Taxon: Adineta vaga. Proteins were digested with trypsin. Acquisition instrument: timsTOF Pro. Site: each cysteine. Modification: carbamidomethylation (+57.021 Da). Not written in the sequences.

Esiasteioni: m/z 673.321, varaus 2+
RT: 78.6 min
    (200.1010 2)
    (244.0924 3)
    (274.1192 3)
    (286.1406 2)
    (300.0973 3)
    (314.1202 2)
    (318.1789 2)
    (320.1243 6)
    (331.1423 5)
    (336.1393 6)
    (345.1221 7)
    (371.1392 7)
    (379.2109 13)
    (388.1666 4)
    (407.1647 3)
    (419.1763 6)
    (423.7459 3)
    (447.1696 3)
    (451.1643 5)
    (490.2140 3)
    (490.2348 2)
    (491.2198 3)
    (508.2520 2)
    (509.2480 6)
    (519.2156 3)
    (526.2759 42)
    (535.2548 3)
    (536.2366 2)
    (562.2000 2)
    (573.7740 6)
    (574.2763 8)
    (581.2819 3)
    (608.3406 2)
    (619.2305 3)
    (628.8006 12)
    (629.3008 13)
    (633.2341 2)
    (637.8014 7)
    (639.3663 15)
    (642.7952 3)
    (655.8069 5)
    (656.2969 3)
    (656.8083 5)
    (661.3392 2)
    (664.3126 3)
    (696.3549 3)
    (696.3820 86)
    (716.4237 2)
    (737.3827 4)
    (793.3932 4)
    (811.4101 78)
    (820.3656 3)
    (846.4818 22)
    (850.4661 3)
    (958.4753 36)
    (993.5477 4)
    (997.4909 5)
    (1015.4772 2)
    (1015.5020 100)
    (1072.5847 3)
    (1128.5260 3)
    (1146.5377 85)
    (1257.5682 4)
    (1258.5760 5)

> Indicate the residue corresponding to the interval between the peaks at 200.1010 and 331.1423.
Spacing 131.0413 -> methionine (M), residue mass 131.0405.

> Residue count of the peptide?
Peptide length = 12 residues.

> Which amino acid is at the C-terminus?
Arginine, R.

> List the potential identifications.
AQMGFDGLFFGR (prob. 0.99)

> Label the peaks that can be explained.
  200.1010 b2
  286.1406 int DGL
  314.1202 b3-17
  318.1789 int GLF
  320.1243 int GFD
  331.1423 b3
  336.1393 int MGF
  371.1392 b4-17
  379.2109 y3
  388.1666 b4
  451.1643 int MGFD
  508.2520 y9(2+)
  509.2480 y4-17
  526.2759 y4
  573.7740 y10(2+)
  574.2763 y10(2+)+i
  628.8006 y11-18(2+)
  629.3008 y11-18(2+)+i
  633.2341 b6-17
  637.8014 y11(2+)
  639.3663 y5
  664.3126 parent-18(2+)
  696.3820 y6
  793.3932 y7-18
  811.4101 y7
  820.3656 b8
  958.4753 y8
  997.4909 y9-18
  1015.5020 y9
  1128.5260 y10-18
  1146.5377 y10
  1257.5682 y11-17
  1258.5760 y11-17+i

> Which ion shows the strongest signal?
That peak, m/z 1015.5020, is y9: the last 9 residues (GFDGLFFGR), charge 1+.